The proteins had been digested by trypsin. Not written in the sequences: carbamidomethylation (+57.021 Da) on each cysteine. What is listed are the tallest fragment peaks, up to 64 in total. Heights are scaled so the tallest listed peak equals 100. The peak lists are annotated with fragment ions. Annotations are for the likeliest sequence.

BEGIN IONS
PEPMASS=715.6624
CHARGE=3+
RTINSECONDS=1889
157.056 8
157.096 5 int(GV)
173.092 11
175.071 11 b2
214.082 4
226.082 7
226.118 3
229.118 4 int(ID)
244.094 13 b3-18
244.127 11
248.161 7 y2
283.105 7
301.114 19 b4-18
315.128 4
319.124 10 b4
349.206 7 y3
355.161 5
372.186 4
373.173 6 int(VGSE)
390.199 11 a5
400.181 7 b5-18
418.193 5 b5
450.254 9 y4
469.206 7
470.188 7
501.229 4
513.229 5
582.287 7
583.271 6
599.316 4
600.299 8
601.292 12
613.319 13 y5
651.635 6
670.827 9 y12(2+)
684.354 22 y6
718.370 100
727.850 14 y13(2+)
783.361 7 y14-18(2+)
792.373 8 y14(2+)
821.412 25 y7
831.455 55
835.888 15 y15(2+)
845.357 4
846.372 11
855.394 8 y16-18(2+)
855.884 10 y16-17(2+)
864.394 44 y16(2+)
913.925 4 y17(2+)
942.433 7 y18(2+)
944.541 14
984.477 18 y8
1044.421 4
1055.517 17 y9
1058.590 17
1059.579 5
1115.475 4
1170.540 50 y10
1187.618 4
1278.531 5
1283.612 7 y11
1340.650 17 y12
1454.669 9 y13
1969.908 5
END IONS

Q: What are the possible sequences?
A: SSSGVGSENGIDAYHAYTTTK, probability 99%
Further peaks fit a co-eluting peptide: TAAQNIIPSSTGAAK [z=2] - b2 173.092, b3 244.127, b4 372.186, b6 599.316, y8 718.370, y9 831.455, y10 944.541